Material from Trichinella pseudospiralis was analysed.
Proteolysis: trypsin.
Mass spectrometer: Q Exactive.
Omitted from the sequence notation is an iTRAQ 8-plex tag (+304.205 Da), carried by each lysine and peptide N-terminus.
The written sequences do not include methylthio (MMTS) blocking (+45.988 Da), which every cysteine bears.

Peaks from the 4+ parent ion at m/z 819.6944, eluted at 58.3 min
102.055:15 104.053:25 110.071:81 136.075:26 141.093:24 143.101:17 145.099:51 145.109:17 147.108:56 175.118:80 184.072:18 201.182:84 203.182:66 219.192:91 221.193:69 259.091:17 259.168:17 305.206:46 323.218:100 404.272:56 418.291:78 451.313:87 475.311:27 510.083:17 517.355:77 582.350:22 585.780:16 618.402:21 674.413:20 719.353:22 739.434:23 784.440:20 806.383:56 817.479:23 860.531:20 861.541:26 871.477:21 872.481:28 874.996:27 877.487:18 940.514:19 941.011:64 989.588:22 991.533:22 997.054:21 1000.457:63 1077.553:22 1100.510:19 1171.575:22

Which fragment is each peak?
y1 +R 175.12, y6 719.35, y7 +S 806.38, y9 +GH 1000.46, y11++ +AV 585.78, b1 +V 404.27, b2 +A 475.31, b4 +AQ 674.41, b8++ 739.43, b10++ +GV 817.48, b11++ +N(+0.98) 875.00, b12++ +M 940.51, b13++ +I 997.05, immonium E 102.06, immonium M 104.05, immonium H 110.07

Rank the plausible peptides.
VAAQLKEEGVN(+0.98)MIIAVGHSGIQMDR [95%]

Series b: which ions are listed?
b1, b2, b4, b8, b10, b11, b12 and b13.

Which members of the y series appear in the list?
y1, y6, y7, y9 and y11.

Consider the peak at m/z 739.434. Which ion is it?
It is b8++ at m/z 739.434: the first 8 residues (VAAQLKEE), charge 2+.